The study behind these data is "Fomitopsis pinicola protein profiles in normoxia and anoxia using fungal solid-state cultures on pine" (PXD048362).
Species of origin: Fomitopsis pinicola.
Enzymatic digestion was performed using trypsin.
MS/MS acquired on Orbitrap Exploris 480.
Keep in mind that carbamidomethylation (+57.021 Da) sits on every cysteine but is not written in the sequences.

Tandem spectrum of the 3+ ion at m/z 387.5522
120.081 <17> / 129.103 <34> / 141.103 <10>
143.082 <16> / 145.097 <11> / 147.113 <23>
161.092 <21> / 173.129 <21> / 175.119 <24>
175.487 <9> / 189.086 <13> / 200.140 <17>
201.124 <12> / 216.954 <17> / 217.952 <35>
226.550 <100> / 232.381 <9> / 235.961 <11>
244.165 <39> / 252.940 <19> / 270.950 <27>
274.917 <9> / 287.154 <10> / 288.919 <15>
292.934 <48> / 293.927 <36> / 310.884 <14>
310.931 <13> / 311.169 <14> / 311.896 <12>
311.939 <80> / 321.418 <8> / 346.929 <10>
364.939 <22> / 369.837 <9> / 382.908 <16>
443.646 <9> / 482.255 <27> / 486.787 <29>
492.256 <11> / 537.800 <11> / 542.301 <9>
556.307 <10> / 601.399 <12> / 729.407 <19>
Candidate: STFRLPTNPK
Confidence: near certain
Modified residues: none | Mass error: -0.2 ppm | Matched intensity: 21% | Bond coverage: 5 of 9 | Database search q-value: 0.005 | Observed mass: 1159.635 Da
Interpreted peaks: y(1) at 147.113 | y(2) at 244.165 | y(5) at 556.307 | y(8)^2+ at 486.787 | b(2) at 189.086 | b(4) at 492.256 | y(1)-18 at 129.103 | a(2) at 161.092 | imm F at 120.081